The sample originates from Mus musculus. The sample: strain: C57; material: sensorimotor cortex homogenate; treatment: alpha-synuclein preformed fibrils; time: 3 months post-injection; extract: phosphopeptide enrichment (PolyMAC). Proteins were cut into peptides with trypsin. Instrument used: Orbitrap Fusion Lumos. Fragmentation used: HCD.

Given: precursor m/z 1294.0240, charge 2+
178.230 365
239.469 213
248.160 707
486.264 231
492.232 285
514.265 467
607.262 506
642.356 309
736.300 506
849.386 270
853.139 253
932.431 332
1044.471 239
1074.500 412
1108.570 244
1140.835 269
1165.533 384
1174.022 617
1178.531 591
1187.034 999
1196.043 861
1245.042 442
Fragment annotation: y2 +TK = 248.160, y4 +ED = 492.232, y5 +D = 607.262, y6 +E = 736.300, y7 +I = 849.386, y10 +NTT = 1165.533, b5 = 514.265, b6 +K = 642.356, y8-H2O = 932.431, p-H3PO4^2 = 1245.042
Interpretation: KNDGVKES[+79.9663]S[+79.9663]ESTNTTIEDEDTK (15%); else KNDGVKES[+79.9663]SES[+79.9663]TNTTIEDEDTK (10%); else KNDGVKESSES[+79.9663]T[+79.9663]NTTIEDEDTK (5%); else KNDGVKESSEST[+79.9663]NTT[+79.9663]IEDEDTK (5%); else none of these (65%)
Neutral mass: 2586.033 Da